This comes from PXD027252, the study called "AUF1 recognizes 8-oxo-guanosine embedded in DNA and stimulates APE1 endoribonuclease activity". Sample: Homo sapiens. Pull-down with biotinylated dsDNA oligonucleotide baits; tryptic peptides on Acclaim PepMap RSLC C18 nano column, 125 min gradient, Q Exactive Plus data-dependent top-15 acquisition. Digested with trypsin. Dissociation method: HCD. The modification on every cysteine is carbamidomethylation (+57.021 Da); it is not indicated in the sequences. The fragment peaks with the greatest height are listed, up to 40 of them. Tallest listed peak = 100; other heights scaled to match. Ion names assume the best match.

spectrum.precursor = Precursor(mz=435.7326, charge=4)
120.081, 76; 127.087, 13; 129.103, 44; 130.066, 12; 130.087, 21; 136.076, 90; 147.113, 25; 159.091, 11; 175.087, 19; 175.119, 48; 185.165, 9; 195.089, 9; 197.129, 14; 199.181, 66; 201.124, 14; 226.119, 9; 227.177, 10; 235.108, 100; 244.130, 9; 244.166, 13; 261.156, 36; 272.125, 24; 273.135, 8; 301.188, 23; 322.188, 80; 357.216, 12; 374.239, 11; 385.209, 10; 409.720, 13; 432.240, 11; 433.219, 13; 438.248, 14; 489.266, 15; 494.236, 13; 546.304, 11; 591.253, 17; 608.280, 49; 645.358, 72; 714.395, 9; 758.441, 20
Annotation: 147.113 y1 | 244.166 y2 | 301.188 y3 | 438.248 y4 | 714.395 y6 | 129.103 y1-H2O | 130.087 y1-NH3 | 432.240 b4-H2O | 433.219 b4-NH3 | 546.304 b5-NH3 | 322.188 internal LAH | 136.076 immonium Y
ID: QLAHIYHYYIHGPK (confidence 90%)
Modifications: none | Share of listed intensity explained: 33% | Bond coverage: 5 of 13 | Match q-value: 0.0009 | Protein: Structural maintenance of chromosomes flexible hinge domain-containing protein 1 (SMCHD1, A6NHR9) | Residues: 345-358 | Precursor neutral mass: 1738.901 Da | Residues the ladder does not order: Q1-Y8, Y9-I10